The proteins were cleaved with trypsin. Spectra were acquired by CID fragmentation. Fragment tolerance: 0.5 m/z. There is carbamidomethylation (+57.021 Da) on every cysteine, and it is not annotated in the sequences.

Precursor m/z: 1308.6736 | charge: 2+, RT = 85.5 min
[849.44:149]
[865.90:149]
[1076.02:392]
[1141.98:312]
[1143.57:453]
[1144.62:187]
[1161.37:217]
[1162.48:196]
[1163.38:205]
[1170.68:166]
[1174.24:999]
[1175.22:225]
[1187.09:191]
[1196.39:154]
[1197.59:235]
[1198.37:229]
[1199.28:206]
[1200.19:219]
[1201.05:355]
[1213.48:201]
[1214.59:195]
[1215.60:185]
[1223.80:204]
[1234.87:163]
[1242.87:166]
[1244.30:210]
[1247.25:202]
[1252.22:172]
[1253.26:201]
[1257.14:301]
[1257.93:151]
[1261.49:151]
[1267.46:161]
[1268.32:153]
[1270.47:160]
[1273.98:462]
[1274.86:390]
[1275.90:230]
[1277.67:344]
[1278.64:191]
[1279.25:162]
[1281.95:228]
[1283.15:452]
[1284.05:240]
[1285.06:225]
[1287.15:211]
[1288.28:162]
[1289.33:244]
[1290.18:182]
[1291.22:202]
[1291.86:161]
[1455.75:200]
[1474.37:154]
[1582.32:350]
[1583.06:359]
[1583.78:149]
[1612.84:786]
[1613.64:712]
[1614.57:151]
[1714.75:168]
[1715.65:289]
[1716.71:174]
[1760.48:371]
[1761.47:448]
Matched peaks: none made
First choice: none found
Measured neutral mass: 2615.333 Da